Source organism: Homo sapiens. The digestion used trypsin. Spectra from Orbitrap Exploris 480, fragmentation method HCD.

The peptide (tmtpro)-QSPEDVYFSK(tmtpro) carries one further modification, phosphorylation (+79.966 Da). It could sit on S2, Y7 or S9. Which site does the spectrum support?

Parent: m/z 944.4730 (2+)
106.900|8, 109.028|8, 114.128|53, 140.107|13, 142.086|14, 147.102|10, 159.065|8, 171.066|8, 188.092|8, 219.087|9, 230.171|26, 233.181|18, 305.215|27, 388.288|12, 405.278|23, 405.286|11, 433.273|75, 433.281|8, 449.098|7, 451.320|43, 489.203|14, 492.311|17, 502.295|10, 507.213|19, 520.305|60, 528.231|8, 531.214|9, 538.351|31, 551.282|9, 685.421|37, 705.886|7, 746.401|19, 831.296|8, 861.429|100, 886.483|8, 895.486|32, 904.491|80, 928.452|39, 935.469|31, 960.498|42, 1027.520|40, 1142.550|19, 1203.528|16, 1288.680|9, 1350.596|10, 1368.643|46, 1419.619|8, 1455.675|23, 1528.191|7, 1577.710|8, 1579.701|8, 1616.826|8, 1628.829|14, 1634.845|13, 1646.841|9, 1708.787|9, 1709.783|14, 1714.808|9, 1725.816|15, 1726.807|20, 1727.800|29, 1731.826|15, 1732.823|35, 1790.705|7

The answer is Y7, corresponding to (tmtpro)-QSPEDVY(ph)FSK(tmtpro). Compatible with y2 at 538.351, y3 at 685.421 and b7 at 1203.528: Y7. Not compatible: S9. It is Y7, and not S2, that fits b2 at 520.305, b5 at 861.429 and y8 at 1368.643.

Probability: 0.99
Fragment ions:
451.320: y1
538.351: y2
685.421: y3
928.452: y4
1027.520: y5
1142.550: y6
1368.643: y8
1455.675: y9
433.273: b1
520.305: b2
746.401: b4
861.429: b5
960.498: b6
1203.528: b7
1350.596: b8
502.295: b2-H2O
1419.619: b9-H2O
405.278: a1
492.311: a2
895.486: p-H3PO4^2+
935.469: p-H2O^2+
831.296: int PEDVY(ph)F
305.215: tag ion